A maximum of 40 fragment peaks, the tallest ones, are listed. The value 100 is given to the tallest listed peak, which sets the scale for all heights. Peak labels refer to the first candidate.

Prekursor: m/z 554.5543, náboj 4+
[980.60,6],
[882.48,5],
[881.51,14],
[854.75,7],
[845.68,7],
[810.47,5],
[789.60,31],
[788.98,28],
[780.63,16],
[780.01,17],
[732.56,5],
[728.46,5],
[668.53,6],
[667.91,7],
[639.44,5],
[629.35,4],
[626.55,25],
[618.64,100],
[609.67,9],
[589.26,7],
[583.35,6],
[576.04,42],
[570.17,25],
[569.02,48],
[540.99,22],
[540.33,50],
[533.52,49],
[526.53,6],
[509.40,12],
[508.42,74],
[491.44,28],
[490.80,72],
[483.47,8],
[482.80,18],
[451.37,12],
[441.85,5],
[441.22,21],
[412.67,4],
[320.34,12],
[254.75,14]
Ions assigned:
451.37 y_1 +K[TMTpro]
508.42 y_2 +G
254.75 y_2++
639.44 y_3 +M
320.34 y_3++
482.80 y_6++ +PDL
533.52 y_7++ +T
569.02 y_8++ +A
618.64 y_9++ +V
667.91 y_10++ +V
810.47 b_4
881.51 b_5 +A
980.60 b_6 +V
490.80 b_6++
540.33 b_7++ +V
576.04 b_8++ +A
626.55 b_9++ +T
732.56 b_11++ +PD
788.98 b_12++ +L
854.75 b_13++ +M
491.44 y_2-NH3
609.67 y_9-H2O++
780.01 b_12-H2O++
845.68 b_13-H2O++
509.40 y_2 M+1
882.48 b_5 M+1
Top hit: [TMTpro]-NEFDAVVATPDLMGK[TMTpro]
Posterior probability: 99%
Precursor mass error: +1.3 ppm | Explained intensity: 80% | Cleavages seen: 10 of 14 | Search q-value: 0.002 | From protein: Large ribosomal subunit protein uL1 (rplA, A0A5P2ARF9) | Neutral mass: 2214.188 Da | Specificity: one end was not made by the enzyme

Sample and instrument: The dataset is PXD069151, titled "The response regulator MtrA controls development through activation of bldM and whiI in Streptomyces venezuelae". The sample comes from Streptomyces venezuelae. The study asks how the response regulator MtrA controls development in Streptomyces venezuelae, whose deletion mutant is bald on R2YE but sporulates on MYM agar. Wild-type and mtrA deletion strains were grown on MYM or R2YE (without glucose) agar and compared by TMT-multiplexed proteomics. Experimental condition: strain: NRRL B-65442; material: mycelium from agar colonies; time: 5 days; mixed channels: wild type and mtrA deletion, each on MYM agar and R2YE agar; genome: NZ_CP018074.1. Digestion of the proteins employed trypsin. Spectra were acquired by CID fragmentation; the instrument was Orbitrap Eclipse. Expect fragment mass errors of up to 0.5 m/z.